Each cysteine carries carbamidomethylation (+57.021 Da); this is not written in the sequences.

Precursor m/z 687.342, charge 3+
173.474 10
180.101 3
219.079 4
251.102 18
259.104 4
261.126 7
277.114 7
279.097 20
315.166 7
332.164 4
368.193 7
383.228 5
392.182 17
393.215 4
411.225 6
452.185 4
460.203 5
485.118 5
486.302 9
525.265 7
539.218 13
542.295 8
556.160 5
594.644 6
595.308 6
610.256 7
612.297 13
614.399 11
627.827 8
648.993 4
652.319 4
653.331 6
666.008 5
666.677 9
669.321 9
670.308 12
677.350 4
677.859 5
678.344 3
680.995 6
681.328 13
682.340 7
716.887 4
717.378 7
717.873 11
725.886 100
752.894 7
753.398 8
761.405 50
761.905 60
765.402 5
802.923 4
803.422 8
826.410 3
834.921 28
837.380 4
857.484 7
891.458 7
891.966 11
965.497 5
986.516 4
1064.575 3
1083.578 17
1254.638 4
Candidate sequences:
#1 DYLM[Oxidation]APVGNPEGADKPNKK: 0.99
Mods: oxidation on M4; Explained intensity: 72%; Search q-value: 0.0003; Taxon: Schizosaccharomyces japonicus; Measured neutral mass: 2059.004 Da
Assigned peaks:
219.079,M[Oxidation]A internal
251.102,a2
261.126,LM[Oxidation] internal
279.097,b2
315.166,ADK internal
332.164,LM[Oxidation]A internal
368.193,PVGN internal
392.182,b3
486.302,y4
539.218,b4
542.295,y10++
594.644,y17+++
610.256,b5
614.399,y5
627.827,y12++
666.008,prec-CH4SO+++
677.350,y13++
716.887,y14-H2O++
717.378,y14-NH3++
725.886,y14++
752.894,y15-NH3++
753.398,y15-NH3++ isotope
761.405,y15++
761.905,y15++ isotope
802.923,y16-CH4SO++
803.422,y16-CH4SO++ isotope
826.410,y16-NH3++
834.921,y16++
857.484,y8
891.458,y17++
891.966,y17++ isotope
986.516,y9
1083.578,y10
1254.638,y12

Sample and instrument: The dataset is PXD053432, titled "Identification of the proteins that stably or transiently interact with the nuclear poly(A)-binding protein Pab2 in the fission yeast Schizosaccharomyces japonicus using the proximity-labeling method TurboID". This one is from Schizosaccharomyces japonicus. Recorded for this sample: material: vegetative cells; genotype: Pab2-TurboID fusion; treatment: bait: Pab2-TurboID proximity labeling; extract: streptavidin enrichment of biotinylated proteins. The peptides result from digestion with trypsin. Spectra were recorded on Orbitrap Fusion using HCD fragmentation.